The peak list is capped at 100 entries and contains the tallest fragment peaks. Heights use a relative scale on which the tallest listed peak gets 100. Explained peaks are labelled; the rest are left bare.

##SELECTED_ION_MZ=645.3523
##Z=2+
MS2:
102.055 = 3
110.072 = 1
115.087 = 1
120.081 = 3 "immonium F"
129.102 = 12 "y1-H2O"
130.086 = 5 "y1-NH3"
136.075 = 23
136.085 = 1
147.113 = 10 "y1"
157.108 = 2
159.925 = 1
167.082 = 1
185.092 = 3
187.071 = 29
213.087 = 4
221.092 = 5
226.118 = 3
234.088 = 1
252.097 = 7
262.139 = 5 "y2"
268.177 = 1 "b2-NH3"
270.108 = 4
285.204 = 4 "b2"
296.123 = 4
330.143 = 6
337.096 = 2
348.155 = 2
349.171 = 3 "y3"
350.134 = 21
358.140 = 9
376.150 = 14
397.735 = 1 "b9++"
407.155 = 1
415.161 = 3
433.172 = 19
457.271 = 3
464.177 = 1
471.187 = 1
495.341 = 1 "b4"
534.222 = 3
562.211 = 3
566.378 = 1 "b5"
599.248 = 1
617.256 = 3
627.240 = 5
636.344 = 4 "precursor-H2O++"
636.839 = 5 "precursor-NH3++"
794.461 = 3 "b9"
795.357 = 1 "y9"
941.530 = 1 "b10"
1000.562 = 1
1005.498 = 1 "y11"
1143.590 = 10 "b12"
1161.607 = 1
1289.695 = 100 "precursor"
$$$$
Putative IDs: {"RKPIAGGGGFSDK": "very high"}
Modifications: none
Error: +1.0 ppm
Share of listed intensity explained: 47%
Bonds covered: 7 of 12
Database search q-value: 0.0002
Protein: CD99 antigen-like protein 2 (CD99L2, Q8TCZ2)
Protein positions: 136-148
Species: Homo sapiens
Order taken from the database: R1-K2, P3-I4

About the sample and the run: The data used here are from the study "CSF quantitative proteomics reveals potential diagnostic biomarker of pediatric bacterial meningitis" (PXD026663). The sample is from Homo sapiens. Sample details: material: cerebrospinal fluid. Proteins were subjected to digestion with trypsin. Mass spectrometer used: Q Exactive. Fragments with a clear isotope pattern were recalculated as singly charged ions.